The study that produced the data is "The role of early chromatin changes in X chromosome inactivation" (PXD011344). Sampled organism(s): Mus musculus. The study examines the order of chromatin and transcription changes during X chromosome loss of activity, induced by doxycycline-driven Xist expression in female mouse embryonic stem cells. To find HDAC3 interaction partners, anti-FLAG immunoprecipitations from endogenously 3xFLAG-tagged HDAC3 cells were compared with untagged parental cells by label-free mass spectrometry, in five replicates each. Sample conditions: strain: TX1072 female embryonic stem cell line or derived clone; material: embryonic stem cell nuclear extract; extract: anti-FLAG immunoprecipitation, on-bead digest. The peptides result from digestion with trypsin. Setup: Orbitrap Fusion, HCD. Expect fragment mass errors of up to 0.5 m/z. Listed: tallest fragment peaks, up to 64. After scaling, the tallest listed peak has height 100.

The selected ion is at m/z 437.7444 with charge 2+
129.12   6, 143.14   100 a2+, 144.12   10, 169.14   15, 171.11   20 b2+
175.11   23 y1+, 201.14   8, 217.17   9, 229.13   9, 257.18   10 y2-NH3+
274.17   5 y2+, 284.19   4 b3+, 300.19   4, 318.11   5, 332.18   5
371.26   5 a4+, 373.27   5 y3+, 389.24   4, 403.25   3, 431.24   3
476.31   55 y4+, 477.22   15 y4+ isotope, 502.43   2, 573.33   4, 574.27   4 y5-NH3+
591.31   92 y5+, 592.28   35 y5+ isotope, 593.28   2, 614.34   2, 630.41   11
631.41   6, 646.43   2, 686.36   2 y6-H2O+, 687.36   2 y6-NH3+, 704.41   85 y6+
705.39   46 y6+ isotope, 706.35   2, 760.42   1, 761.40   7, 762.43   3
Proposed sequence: GIIDCVVR
Probability correct: 0.99
PTMs: none
Elemental formula: C37H67N11O11S
Mass error: +0.0 ppm
Bonds covered: 6 of 7
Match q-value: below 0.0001
Measured neutral mass: 873.474 Da
Order taken from the database: G1-I2